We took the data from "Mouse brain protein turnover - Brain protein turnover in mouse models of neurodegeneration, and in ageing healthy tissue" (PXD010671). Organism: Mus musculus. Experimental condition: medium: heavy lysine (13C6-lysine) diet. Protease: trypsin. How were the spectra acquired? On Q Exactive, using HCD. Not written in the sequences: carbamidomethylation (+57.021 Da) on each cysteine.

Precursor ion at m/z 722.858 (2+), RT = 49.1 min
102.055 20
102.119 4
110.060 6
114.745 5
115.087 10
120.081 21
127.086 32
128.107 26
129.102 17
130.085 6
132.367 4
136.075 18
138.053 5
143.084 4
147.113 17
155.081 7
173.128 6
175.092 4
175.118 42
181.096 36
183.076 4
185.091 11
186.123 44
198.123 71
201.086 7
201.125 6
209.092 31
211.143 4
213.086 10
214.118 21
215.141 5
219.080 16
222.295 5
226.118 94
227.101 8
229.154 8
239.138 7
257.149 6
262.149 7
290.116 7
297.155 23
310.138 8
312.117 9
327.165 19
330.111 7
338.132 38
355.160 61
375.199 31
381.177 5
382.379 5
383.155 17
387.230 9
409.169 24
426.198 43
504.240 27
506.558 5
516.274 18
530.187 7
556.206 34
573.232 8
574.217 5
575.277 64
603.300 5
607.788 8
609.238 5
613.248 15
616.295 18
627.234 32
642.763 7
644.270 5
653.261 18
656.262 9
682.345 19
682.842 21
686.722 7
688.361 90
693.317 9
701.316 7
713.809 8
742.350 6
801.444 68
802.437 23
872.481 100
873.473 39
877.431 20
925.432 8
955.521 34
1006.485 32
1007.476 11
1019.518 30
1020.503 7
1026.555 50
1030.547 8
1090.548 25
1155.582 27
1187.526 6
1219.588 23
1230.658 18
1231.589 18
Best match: (+26.02)-QAEAM(+15.99)ALLAEAER 0.90
Explained intensity: 56%; Organism: Mus musculus; Neutral mass: 1443.701 Da
Identified fragments:
175.118,y1
375.199,y3
504.240,y4
575.277,y5
688.361,y6
801.444,y7
872.481,y8
1019.518,y9
1090.548,y10
1219.588,y11
155.081,b1
226.118,b2
355.160,b3
426.198,b4
573.232,b5
644.270,b6
955.521,y9-64
1026.555,y10-64
209.092,b2-17
338.132,b3-17
409.169,b4-17
556.206,b5-17
127.086,a1
198.123,a2
327.165,a3
183.076,internal-AE-18
201.086,internal-AE
219.080,internal-AM(+15.99)
290.116,internal-AM(+15.99)A
102.055,Imm-E